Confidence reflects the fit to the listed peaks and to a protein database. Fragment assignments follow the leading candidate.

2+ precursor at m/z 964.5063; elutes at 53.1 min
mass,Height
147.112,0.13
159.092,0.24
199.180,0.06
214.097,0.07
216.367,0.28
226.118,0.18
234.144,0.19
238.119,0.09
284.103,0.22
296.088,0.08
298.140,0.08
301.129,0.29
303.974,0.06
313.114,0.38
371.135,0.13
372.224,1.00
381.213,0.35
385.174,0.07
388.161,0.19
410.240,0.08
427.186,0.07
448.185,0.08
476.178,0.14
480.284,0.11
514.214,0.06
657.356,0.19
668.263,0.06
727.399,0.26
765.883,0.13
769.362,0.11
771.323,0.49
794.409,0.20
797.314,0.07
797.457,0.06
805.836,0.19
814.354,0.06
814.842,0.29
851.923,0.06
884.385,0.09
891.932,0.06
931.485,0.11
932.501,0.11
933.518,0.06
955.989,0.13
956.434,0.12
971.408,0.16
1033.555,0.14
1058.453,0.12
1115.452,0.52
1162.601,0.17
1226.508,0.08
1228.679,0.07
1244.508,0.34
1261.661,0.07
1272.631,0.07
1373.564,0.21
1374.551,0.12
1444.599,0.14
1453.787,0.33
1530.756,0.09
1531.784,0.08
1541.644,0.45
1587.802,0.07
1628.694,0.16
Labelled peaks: 147.112 [y1], 199.180 [a2], 372.224 [y3], 381.213 [b4-NH3], 765.883 [y15^2], 794.409 [y16^2], 932.501 [y9], 955.989 [precursor-NH3^2], 1033.555 [y10], 1162.601 [y11], 1261.661 [y12], 1530.756 [y15], 1587.802 [y16]
Rank 1: LLNGPGDVETGTSTTIPQK (probable, 90%)
Modifications: none
Matched intensity: 24%
Cleavages seen: 8 of 18
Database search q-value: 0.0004
Protein: GDT1 family protein (TMEM165, E1B731)
Position in protein: 209-227
Protein's organism: Bos taurus
Precursor neutral mass: 1926.998 Da
Residues the ladder does not order: L1-N3, P5-D7, G11-I16, P17-Q18
Likely interfering peptide: WNSPAEEGSSDC[Carbamidomethyl]EVFSK/2 at m/z 964.91, with 234.144 [y2], 301.129 [b2], 388.161 [b3], 480.284 [y4], 884.385 [y7], 971.408 [y8], 1244.508 [y11], 1541.644 [y14]

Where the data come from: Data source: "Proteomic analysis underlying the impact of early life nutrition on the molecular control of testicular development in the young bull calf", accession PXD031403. Species: Bos taurus. Conditions of this sample: material: testes parenchyma. Protease used: trypsin. Recorded with HCD fragmentation (instrument: Q Exactive).